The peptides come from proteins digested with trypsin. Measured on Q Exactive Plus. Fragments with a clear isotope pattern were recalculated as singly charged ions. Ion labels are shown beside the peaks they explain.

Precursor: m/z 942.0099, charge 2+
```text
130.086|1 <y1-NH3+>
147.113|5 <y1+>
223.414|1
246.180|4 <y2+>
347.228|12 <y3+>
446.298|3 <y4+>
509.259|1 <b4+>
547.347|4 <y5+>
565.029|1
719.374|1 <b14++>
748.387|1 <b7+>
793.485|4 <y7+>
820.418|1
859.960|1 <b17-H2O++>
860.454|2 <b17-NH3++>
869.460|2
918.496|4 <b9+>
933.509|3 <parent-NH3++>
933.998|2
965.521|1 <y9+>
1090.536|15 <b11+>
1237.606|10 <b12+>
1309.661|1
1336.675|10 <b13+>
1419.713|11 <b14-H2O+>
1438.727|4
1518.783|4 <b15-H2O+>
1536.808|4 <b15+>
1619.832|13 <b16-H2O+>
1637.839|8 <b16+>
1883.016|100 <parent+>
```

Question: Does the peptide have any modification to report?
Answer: No.

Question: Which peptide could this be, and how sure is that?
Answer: HSRQPAAAVGDFVTVTVK
Reliability: firm